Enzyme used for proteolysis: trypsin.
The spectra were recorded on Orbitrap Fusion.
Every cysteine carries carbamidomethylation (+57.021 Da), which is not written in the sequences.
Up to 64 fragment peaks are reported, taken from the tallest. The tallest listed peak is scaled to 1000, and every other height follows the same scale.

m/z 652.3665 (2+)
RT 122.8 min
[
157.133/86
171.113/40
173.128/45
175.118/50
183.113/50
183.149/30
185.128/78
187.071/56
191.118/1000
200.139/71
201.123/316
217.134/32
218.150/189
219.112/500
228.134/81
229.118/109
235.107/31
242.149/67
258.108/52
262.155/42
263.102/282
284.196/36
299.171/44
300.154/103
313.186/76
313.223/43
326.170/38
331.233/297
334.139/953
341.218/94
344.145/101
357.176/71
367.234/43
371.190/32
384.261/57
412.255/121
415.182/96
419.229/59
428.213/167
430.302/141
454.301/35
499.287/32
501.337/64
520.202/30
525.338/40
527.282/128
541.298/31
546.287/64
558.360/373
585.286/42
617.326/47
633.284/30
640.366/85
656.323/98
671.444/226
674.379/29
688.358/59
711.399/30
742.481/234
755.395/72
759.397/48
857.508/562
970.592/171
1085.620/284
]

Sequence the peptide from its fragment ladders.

The 2+ precursor at m/z 652.3665 corresponds to a neutral mass of 1302.718 Da.

y ladder, starting at 19.018 for water plus a proton, read from the C-terminus:
y2 218.150: +199.132 = possibly A + K
y3 331.233: +113.083 = L/I
y4 430.302: +99.069 = V
y5 501.337: +71.035 = A
y6 558.360: +57.023 = G
y7 671.444: +113.084 = L/I
y8 742.481: +71.037 = A
y9 857.508: +115.027 = D
y10 970.592: +113.084 = L/I
y11 1085.620: +115.028 = D
Remainder from the last y ion to MH+: 218.11 = possibly A + F

From the N-terminus, the b series, with one proton (1.007) as its origin:
b2 219.112: +218.105 = possibly A + F
b3 334.139: +115.027 = D
b? 633.284: +299.145 = possibly L/I + W

Result: <gap 218.105>DLDALGAVL<gap 199.132>, incomplete where a mass is shown. I and L are not distinguished.

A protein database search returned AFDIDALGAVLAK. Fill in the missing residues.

AF weighs 218.106, for the gap of 218.105.
AK weighs 199.132, for the gap of 199.132.
The peptide's calculated mass is 1302.718 Da.

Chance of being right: 0.99
Fragment assignments:
| m/z | ion |
|---|---|
| 157.133 | internal-AL-28 |
| 171.113 | internal-LG |
| 185.128 | internal-AL |
| 187.071 | internal-DA |
| 191.118 | a2 |
| 200.139 | y2-18 |
| 201.123 | y2-17 |
| 218.150 | y2 |
| 219.112 | b2 |
| 228.134 | internal-GAV |
| 229.118 | internal-DI |
| 235.107 | internal-FD-28 |
| 242.149 | internal-ALG |
| 263.102 | internal-FD |
| 284.196 | internal-AVL |
| 300.154 | internal-IDA |
| 313.186 | internal-ALGA |
| 313.223 | y3-18 |
| 331.233 | y3 |
| 334.139 | b3 |
| 341.218 | internal-LGAV |
| 344.145 | internal-DID |
| 357.176 | internal-DALG |
| 415.182 | internal-DIDA |
| 430.302 | y4 |
| 501.337 | y5 |
| 558.360 | y6 |
| 633.284 | b6 |
| 671.444 | y7 |
| 742.481 | y8 |
| 857.508 | y9 |
| 970.592 | y10 |
| 1085.620 | y11 |